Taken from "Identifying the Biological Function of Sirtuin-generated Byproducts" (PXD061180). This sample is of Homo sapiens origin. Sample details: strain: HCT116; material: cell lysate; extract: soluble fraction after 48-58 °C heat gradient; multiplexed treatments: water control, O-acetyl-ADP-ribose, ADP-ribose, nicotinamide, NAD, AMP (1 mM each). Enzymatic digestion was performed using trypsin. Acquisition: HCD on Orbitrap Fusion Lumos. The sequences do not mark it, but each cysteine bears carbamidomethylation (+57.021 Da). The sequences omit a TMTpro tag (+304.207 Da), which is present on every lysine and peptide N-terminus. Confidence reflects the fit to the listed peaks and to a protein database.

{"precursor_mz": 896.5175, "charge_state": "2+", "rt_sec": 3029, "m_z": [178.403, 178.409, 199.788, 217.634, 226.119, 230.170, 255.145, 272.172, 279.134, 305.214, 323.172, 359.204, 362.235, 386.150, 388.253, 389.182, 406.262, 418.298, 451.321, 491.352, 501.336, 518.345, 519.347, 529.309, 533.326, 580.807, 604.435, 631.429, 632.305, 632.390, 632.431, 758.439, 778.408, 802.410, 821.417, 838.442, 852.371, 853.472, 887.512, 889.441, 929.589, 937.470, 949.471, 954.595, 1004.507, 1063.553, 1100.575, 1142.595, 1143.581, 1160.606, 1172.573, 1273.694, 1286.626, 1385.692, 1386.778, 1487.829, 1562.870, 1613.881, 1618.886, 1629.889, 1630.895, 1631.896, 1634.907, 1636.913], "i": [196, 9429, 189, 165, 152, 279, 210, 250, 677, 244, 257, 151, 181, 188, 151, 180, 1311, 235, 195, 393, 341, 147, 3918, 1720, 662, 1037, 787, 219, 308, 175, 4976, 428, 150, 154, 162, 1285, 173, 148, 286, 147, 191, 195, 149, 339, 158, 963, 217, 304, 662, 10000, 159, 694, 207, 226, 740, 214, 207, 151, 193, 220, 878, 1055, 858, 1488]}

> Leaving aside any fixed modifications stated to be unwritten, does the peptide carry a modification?
No modification to report.

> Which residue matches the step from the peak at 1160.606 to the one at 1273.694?
The difference is 113.088, which corresponds to leucine or isoleucine (L/I), residue mass 113.084.

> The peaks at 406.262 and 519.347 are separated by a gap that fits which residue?
The gap equals 113.085 and corresponds to leucine or isoleucine (L/I), which has a residue mass of 113.084.

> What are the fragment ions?
272.172 y2; 359.204 y3; 529.309 y5; 838.442 y8; 1063.553 y10; 1160.606 y11; 580.807 y11^2; 1273.694 y12; 1386.778 y13; 406.262 b1; 519.347 b2; 632.431 b3; 954.595 b6; 255.145 y2-NH3; 821.417 y8-NH3; 949.471 y9-NH3; 1142.595 y11-H2O; 1143.581 y11-NH3; 501.336 b2-H2O; 491.352 a2; 604.435 a3; 887.512 parent-H2O^2; 226.119 internal-PQ; 323.172 internal-PPQ; 632.305 internal-PPQPPD; 305.214 whole tag

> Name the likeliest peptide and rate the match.
TLIPPQPPDVASPR
Est. probability: 99%
Alternative assignments: -

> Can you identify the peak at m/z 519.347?
The peak at m/z 519.347 comes from b2, that is, the first 2 residues (TL), charge 1+.